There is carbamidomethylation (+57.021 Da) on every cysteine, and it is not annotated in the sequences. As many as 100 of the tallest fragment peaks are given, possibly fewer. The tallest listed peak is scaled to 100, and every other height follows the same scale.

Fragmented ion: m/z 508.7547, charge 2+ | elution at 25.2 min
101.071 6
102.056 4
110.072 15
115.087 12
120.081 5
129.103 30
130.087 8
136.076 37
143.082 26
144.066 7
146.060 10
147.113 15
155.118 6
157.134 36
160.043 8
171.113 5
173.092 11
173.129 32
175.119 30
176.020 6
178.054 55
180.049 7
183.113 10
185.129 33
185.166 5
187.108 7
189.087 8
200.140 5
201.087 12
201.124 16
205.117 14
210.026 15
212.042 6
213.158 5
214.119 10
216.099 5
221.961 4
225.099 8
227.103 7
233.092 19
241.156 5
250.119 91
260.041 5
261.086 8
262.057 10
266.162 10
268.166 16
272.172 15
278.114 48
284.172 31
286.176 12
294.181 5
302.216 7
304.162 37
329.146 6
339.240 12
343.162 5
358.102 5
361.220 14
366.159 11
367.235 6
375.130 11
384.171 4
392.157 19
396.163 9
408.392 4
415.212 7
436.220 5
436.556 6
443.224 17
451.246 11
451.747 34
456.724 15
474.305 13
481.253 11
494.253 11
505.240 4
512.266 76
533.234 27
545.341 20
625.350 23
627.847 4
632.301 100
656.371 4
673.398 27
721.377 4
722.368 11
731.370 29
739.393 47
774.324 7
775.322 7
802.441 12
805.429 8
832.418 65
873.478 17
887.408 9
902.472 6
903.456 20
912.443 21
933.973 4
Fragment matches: 250.119 = a2, 512.266 = y4, 278.114 = b2, 739.393 = y6, 136.076 = Imm-Y, 284.172 = y2, 129.103 = y1-H2O, 625.350 = y5, 392.157 = b3, 147.113 = y1, 110.072 = Imm-H, 722.368 = y6-NH3, 366.159 = internal PMH, 375.130 = b3-NH3, 494.253 = y4-H2O, 266.162 = y2-H2O, 130.087 = y1-NH3, 261.086 = b2-NH3, 415.212 = y3, 505.240 = b4
Top candidate: NYNLPMHK [firm]
Precursor error: +3.8 ppm; Intensity explained: 31%; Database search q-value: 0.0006; From protein: Large ribosomal subunit protein uL4 (RPL4, P36578); Observed mass: 1015.495 Da; Residues whose order the peaks leave open: N1-Y2

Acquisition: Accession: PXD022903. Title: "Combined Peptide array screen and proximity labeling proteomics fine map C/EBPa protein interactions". The sample under study is from Homo sapiens. NB4 cells grown with 1 mM biotin and doxycycline for 24 h, RIPA lysis, neutravidin-agarose pulldown, LysC/trypsin digestion, C18 stage tips; Easy-nLC1200, 2 h C18 gradient, Q Exactive HF-X, DDA top20, label-free quantification. Experimental condition: strain: NB4; material: cells; extract: neutravidin pulldown of biotinylated proteins; method: BioID, label-free DDA, Q Exactive HF-X. Peptides were generated by digestion with trypsin. Method used for fragmentation: HCD.